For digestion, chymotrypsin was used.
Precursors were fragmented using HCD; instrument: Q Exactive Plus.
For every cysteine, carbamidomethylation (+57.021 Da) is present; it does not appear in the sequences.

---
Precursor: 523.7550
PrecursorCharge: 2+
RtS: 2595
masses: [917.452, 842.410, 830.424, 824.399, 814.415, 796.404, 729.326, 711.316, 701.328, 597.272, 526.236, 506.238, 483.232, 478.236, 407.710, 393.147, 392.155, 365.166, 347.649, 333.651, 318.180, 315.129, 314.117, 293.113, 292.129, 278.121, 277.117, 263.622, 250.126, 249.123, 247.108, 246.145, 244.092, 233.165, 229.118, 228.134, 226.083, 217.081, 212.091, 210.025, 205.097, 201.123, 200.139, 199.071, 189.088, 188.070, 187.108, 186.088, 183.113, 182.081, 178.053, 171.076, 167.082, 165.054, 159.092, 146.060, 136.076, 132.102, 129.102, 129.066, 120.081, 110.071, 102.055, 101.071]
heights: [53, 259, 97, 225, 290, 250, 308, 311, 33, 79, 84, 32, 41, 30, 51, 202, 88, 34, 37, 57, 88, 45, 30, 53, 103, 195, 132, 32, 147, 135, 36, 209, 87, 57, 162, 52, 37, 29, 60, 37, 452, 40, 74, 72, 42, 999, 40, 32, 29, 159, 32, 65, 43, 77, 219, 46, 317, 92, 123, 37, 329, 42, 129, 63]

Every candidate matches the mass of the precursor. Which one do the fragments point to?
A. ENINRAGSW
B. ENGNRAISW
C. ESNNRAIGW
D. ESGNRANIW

D, that is, ESGNRANIW. Matched b and y ions per candidate: 5 for A, 5 for B, 5 for C and 8 for D.

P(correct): 99%
Peaks accounted for: 205.097 -> y1, 711.316 -> b7-H2O, 729.326 -> b7, 814.415 -> a8, 842.410 -> b8, 824.399 -> b8-H2O, 159.092 -> imm W, 102.055 -> a1, 830.424 -> y7, 318.180 -> y2, 526.236 -> b5-H2O, 597.272 -> b6-H2O, 199.071 -> b2-H2O, 917.452 -> y8, 189.088 -> a2, 365.166 -> b7++, 701.328 -> a7, 263.622 -> b5-H2O++, 217.081 -> b2